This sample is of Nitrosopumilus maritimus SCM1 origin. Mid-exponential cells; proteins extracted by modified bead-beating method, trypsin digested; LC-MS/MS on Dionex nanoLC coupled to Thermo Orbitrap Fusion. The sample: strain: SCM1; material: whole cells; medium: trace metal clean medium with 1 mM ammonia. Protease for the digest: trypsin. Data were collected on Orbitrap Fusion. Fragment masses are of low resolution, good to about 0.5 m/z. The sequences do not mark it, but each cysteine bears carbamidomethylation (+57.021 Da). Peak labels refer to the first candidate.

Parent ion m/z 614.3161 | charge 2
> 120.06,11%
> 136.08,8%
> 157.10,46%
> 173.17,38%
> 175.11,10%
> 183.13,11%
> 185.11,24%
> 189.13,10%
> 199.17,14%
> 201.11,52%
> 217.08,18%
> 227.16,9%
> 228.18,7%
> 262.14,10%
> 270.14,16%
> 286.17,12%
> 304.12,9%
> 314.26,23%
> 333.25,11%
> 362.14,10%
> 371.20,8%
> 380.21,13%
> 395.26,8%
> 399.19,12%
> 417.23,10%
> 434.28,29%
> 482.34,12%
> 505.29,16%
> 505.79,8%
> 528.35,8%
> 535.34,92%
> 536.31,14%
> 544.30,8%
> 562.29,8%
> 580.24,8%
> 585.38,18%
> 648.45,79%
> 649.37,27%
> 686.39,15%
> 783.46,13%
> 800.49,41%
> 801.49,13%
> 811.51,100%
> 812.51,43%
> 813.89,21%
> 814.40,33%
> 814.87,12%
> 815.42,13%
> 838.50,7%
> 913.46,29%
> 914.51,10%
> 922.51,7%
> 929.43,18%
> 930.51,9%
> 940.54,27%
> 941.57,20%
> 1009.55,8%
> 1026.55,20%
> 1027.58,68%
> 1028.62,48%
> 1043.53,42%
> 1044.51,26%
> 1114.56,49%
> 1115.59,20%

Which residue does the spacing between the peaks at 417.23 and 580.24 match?
A difference of 163.01 is observed; it matches tyrosine (Y), residue mass 163.06.

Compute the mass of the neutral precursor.
1226.618 Da, which is the difference m/z − 1.00728 multiplied by 2.

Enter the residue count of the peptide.
11 residues in total.

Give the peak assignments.
175.11 → y1 +R
262.14 → y2 +S
333.25 → y3 +A
434.28 → y4 +T
535.34 → y5 +T
648.45 → y6 +L
811.51 → y7 +Y
940.54 → y8 +E
1027.58 → y9 +S
1114.56 → y10 +S
201.11 → b2 +LS
417.23 → b4 +SE
580.24 → b5 +Y
157.10 → y1-H2O
922.51 → y8-H2O
1009.55 → y9-H2O
183.13 → b2-H2O
270.14 → b3-H2O
399.19 → b4-H2O
562.29 → b5-H2O
173.17 → a2
136.08 → imm Y
536.31 → y5+i
649.37 → y6+i
812.51 → y7+i
941.57 → y8+i
1028.62 → y9+i
1115.59 → y10+i

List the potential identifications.
LSSEYLTTASR, probability 99%

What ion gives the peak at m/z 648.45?
You are looking at y6 at m/z 648.45, which corresponds to the last 6 residues (LTTASR), charge 1+.

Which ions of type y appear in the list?
y1, y2, y3, y4, y5, y6, y7, y8, y9 and y10.